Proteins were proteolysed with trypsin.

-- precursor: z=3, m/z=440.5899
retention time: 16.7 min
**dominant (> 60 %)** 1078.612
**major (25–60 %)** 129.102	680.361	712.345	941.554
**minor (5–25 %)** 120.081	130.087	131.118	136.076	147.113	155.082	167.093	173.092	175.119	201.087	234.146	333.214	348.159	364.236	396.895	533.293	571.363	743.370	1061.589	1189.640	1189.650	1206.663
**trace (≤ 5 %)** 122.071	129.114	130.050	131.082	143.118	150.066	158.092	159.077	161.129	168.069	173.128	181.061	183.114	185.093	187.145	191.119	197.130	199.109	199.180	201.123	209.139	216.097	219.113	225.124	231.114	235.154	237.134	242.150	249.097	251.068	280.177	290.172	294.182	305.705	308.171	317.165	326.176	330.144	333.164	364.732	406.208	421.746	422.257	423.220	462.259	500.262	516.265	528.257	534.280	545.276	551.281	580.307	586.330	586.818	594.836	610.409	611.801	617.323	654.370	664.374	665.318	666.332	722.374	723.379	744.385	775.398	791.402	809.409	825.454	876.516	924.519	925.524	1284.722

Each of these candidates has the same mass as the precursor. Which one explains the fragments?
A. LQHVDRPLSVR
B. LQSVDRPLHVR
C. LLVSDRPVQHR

A - LQHVDRPLSVR. The matched b and y ions number 8 for A, 4 for B and 2 for C.

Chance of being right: 99%
Identified fragments:
175.119  y1
571.363  y5
364.236  y6^2
421.746  y7^2
941.554  y8
1078.612  y9
1206.663  y10
242.150  b2
158.092  y1-17
825.454  y7-17
924.519  y8-17
1061.589  y9-17
1189.640  y10-17
594.836  y10-18^2
225.124  b2-17
129.114  imm(R)
925.524  y8-17+i